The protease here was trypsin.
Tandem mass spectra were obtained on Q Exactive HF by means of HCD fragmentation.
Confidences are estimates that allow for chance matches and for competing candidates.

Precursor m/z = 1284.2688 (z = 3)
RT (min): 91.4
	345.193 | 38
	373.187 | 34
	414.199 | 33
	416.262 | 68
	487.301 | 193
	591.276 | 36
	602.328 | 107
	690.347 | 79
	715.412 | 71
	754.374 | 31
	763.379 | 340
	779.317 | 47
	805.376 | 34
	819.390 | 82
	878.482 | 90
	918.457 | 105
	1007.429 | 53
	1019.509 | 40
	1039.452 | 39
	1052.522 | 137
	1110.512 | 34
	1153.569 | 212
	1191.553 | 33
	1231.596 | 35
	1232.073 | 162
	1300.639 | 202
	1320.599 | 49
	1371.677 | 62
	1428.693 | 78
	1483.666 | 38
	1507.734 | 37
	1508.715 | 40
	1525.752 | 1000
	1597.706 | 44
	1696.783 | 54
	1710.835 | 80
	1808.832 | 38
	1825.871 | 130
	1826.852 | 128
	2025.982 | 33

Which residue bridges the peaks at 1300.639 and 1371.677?
The difference is 71.038, which corresponds to alanine (A), residue mass 71.037.

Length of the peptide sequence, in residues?
Residues: 35.

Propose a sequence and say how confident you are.
- IYEGQVEVTGDEYNVESIDGQPGAFTC(+71.04)YLDAGLAR (0.99)

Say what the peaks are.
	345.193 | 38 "?"
	373.187 | 34 "internal PGAF"
	414.199 | 33 "internal EGQV"
	416.262 | 68 "y4"
	487.301 | 193 "y5"
	591.276 | 36 "b5"
	602.328 | 107 "y6"
	690.347 | 79 "b6"
	715.412 | 71 "y7"
	754.374 | 31 "y14-H2O++"
	763.379 | 340 "y14++"
	779.317 | 47 "?"
	805.376 | 34 "?"
	819.390 | 82 "b7"
	878.482 | 90 "y8"
	918.457 | 105 "b8"
	1007.429 | 53 "?"
	1019.509 | 40 "b9"
	1039.452 | 39 "?"
	1052.522 | 137 "y9"
	1110.512 | 34 "?"
	1153.569 | 212 "y10"
	1191.553 | 33 "b11"
	1231.596 | 35 "?"
	1232.073 | 162 "?"
	1300.639 | 202 "y11"
	1320.599 | 49 "b12"
	1371.677 | 62 "y12"
	1428.693 | 78 "y13"
	1483.666 | 38 "b13"
	1507.734 | 37 "y14-H2O"
	1508.715 | 40 "y14-NH3"
	1525.752 | 1000 "y14"
	1597.706 | 44 "b14"
	1696.783 | 54 "b15"
	1710.835 | 80 "y16"
	1808.832 | 38 "y17-NH3"
	1825.871 | 130 "y17"
	1826.852 | 128 "?"
	2025.982 | 33 "y19"

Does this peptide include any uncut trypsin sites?
Count: 0.